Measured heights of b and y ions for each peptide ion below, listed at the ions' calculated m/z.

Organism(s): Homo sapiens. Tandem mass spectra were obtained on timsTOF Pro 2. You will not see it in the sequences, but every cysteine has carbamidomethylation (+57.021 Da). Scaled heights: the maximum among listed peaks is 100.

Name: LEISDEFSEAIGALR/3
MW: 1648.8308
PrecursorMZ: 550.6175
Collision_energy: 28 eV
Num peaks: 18
288.203 39 y2
356.218 50 b3
359.240 37 y3
416.262 100 y4
443.250 37 b4
529.346 91 y5
558.277 49 b5
600.383 69 y6
687.320 56 b6
704.359 39 y13^2+
729.425 35 y7
768.881 31 y14^2+
816.457 9 y8
834.388 34 b7
963.526 23 y9
1050.463 37 b9
1121.500 48 b10
1207.595 36 y11

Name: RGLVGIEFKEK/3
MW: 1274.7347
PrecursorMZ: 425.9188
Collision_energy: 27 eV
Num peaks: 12
276.155 61 y2
327.214 50 b3
397.226 30 y6^2+
404.250 41 y3
426.282 36 b4
483.304 100 b5
551.319 26 y4
596.388 89 b6
680.361 74 y5
725.430 30 b7
850.467 33 y7
949.535 25 y8

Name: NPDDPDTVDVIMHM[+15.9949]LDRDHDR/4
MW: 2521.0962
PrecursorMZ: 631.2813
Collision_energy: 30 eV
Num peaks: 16
427.205 18 y3
442.157 40 b4
537.243 62 y8^2+
542.232 48 y4
605.773 100 y9^2+
654.237 50 b6
671.293 98 y10^2+
698.333 67 y5
727.835 69 y11^2+
755.284 60 b7
777.369 59 y12^2+
834.883 36 y13^2+
854.353 16 b8
934.941 78 y15^2+
969.380 23 b9
992.454 30 y16^2+

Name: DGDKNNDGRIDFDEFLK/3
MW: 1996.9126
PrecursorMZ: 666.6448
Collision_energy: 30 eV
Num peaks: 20
407.265 24 y3
486.710 42 b9^2+
530.221 21 b5
536.308 31 y4
600.766 22 b11^2+
620.322 100 y10^2+
651.335 39 y5
674.300 27 b12^2+
677.836 34 y11^2+
731.813 33 b13^2+
734.857 47 y12^2+
759.290 51 b7
791.878 61 y13^2+
796.335 43 b14^2+
798.403 25 y6
855.926 32 y14^2+
869.869 14 b15^2+
913.439 13 y15^2+
926.411 24 b16^2+
972.413 34 b9

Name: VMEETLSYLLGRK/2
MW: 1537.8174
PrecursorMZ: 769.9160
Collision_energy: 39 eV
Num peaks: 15
360.235 66 y3
473.319 78 y4
489.201 91 b4
586.404 40 y5
590.249 66 b5
703.333 9 b6
749.467 67 y6
790.365 31 b7
836.499 100 y7
949.583 36 y8
953.428 47 b8
1050.631 29 y9
1066.513 44 b9
1179.673 42 y10
1308.716 19 y11

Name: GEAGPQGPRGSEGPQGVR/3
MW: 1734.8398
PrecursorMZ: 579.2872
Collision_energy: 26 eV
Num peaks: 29
258.108 10 b3
307.174 16 y6^2+
315.130 16 b4
331.209 11 y3
412.183 10 b5
425.712 9 b9^2+
459.267 5 y4
497.739 13 b11^2+
521.773 11 y10^2+
540.241 33 b6
556.320 14 y5
562.260 11 b12^2+
570.299 17 y11^2+
590.771 24 b13^2+
597.263 9 b7
598.810 78 y12^2+
613.342 8 y6
662.839 31 y13^2+
703.326 10 b15^2+
711.366 58 y14^2+
739.877 100 y15^2+
742.384 4 y7
775.395 76 y16^2+
781.371 11 b17^2+
829.416 2 y8
839.916 2 y17^2+
886.438 12 y9
994.470 2 b11
1123.513 2 b12

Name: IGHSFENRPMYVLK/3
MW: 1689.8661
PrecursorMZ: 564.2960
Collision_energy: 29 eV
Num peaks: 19
260.197 63 y2
308.172 74 b3
375.715 100 y6^2+
395.204 60 b4
471.233 54 b8^2+
510.787 56 y8^2+
575.308 54 y9^2+
585.280 48 b10^2+
648.842 43 y10^2+
666.811 66 b11^2+
671.315 34 b6
692.358 62 y11^2+
716.346 42 b12^2+
750.422 42 y6
760.888 61 y12^2+
789.398 49 y13^2+
1149.609 18 y9
1169.552 19 b10
1383.709 8 y11

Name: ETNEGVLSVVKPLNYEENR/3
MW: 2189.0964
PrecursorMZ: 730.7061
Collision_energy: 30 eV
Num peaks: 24
289.162 44 y2
345.140 40 b3
474.183 33 b4
547.247 32 y4
581.796 60 y9^2+
630.273 42 b6
631.330 27 y10^2+
680.865 43 y11^2+
710.310 16 y5
724.381 59 y12^2+
743.357 55 b7
780.923 100 y13^2+
824.353 59 y6
830.457 43 y14^2+
858.968 75 y15^2+
923.489 47 y16^2+
937.437 26 y7
980.510 69 y17^2+
1028.526 19 b10
1031.034 24 y18^2+
1034.490 29 y8
1156.621 19 b11
1162.585 15 y9
1261.654 29 y10

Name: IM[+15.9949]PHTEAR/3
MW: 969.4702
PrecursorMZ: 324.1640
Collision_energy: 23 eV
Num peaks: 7
246.156 74 y2
307.156 61 y5^2+
375.199 87 y3
476.246 100 y4
596.286 39 b5
613.305 74 y5
710.358 73 y6

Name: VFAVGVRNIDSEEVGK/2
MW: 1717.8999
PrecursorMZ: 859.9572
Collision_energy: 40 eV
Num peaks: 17
303.203 41 y3
318.181 47 b3
432.245 50 y4
474.271 25 b5
561.288 48 y5
648.320 100 y6
763.347 19 y7
876.431 45 y8
956.568 31 b9
1071.595 46 b10
1146.575 39 y10
1158.627 38 b11
1287.669 40 b12
1302.665 30 y12
1416.712 58 b13
1472.770 29 y14
1515.780 56 b14

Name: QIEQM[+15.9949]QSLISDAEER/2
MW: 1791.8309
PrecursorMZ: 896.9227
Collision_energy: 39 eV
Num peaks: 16
304.162 57 y2
499.251 30 b4
504.241 77 y4
619.268 79 y5
646.286 27 b5
706.300 37 y6
819.384 100 y7
861.377 15 b7
932.468 49 y8
974.461 87 b8
1019.500 85 y9
1087.545 32 b9
1147.559 67 y10
1174.577 13 b10
1294.594 38 y11
1422.653 35 y12

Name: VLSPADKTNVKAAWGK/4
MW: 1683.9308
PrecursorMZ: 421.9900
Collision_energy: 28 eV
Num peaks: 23
204.134 21 y2
380.229 31 y7^2+
390.214 31 y3
461.251 24 y4
463.751 35 b9^2+
487.775 35 y9^2+
513.285 34 b10^2+
532.288 100 y5
551.822 51 y10^2+
609.336 51 y11^2+
644.854 34 y12^2+
660.383 74 y6
693.380 45 y13^2+
736.896 25 y14^2+
741.409 24 b14^2+
759.451 42 y7
793.438 22 y15^2+
812.451 24 b8
873.494 8 y8
974.542 55 y9
1102.637 25 y10
1217.664 8 y11
1288.701 8 y12

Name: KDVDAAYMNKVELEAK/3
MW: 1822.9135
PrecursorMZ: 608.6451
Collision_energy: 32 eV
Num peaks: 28
218.150 100 y2
244.129 77 b2
347.193 41 y3
382.185 66 b7^2+
458.225 50 b4
460.277 71 y4
529.262 60 b5
531.287 78 y9^2+
568.774 53 b10^2+
589.319 66 y5
600.299 85 b6
612.818 84 y10^2+
618.308 52 b11^2+
648.337 55 y11^2+
683.855 64 y12^2+
688.388 58 y6
741.369 85 y13^2+
763.362 73 b7
790.903 33 y14^2+
803.893 65 b14^2+
816.483 41 y7
839.411 72 b15^2+
848.417 41 y15^2+
930.525 28 y8
1008.445 34 b9
1061.566 74 y9
1224.629 11 y10
1295.666 38 y11